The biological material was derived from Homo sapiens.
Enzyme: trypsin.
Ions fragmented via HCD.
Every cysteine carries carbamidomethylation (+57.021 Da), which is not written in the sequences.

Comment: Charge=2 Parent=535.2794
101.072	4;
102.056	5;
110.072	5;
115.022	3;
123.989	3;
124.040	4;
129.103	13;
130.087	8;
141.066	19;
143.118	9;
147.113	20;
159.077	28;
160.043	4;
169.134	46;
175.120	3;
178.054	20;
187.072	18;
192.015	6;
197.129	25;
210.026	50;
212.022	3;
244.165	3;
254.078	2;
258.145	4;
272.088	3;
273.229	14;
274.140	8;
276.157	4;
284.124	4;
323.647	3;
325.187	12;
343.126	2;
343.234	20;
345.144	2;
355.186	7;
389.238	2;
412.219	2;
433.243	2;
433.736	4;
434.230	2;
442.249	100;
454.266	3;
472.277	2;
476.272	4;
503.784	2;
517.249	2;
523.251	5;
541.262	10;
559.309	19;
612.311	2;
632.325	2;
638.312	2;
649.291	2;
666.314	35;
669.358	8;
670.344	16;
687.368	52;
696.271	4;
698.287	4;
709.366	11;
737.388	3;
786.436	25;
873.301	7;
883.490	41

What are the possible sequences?
GEPVQSEPVK
ID confidence: high

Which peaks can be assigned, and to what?
442.25 y8 2+, 687.37 y6, 169.13 int(PV-CO), 883.49 y8, 159.08 a2, 197.13 int(PV), 786.44 y7, 343.23 y3, 147.11 y1, 559.31 y5, 187.07 b2, 670.34 y6-NH3, 129.10 y1-H2O, 325.19 int(PVQ), 541.26 int(PVQSE), 130.09 y1-NH3, 669.36 y6-H2O, 102.06 imm. E, 433.74 y8-NH3 2+, 284.12 b3, 101.07 imm. Q, 454.27 y4-H2O, 638.31 int(PVQSEP), 412.22 int(PVQS), 433.24 y8-H2O 2+, 472.28 y4, 345.14 int(QSE)

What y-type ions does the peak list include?
y1, y3, y4, y5, y6, y7 and y8.